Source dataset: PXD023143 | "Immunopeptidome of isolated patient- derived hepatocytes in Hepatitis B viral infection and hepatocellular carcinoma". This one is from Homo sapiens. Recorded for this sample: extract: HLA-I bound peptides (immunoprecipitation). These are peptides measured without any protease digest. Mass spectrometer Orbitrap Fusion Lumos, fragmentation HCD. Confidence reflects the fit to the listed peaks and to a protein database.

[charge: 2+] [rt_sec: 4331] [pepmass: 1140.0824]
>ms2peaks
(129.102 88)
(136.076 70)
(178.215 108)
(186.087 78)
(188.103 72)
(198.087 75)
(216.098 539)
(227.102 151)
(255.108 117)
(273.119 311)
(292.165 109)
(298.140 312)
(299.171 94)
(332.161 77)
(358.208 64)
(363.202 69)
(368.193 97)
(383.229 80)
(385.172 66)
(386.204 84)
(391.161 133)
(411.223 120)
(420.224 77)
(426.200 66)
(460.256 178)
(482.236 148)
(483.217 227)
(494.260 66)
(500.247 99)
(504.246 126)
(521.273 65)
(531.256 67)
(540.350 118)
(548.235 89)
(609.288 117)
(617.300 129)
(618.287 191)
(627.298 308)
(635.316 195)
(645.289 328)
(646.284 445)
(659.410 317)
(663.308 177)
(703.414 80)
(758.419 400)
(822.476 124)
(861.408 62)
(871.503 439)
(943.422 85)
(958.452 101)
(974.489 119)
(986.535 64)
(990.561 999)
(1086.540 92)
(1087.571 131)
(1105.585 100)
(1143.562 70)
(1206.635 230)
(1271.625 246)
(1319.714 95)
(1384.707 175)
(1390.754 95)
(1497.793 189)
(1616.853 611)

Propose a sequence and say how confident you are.
NTGLGGYPEAITDPAYKGQILT (very strong)

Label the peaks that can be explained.
immonium Y at 136.08; int. GQ at 186.09; a2 at 188.10; b2-H2O at 198.09; b2 at 216.10; int. PE at 227.10; b3-H2O at 255.11; b3 at 273.12; int. YK at 292.17; int. PEA at 298.14; int. GQI at 299.17; int. PAY at 332.16; a4 at 358.21; int. AYK at 363.20; b4-H2O at 368.19; int. TDPA at 385.17; b4 at 386.20; int. PEAI at 411.22; int. AYKG at 420.22; b5-NH3 at 426.20; int. PAYK at 460.26; b6-H2O at 482.24; b6-NH3 at 483.22; b6 at 500.25; int. PEAITD at 627.30; a7 at 635.32; b7-NH3 at 646.28; y6 at 659.41; b7 at 663.31; y7 at 822.48; b10-NH3 at 943.42; y9 at 990.56; y10-H2O at 1087.57; y10 at 1105.59; y11 at 1206.64; y12 at 1319.71; y13 at 1390.75; y15 at 1616.85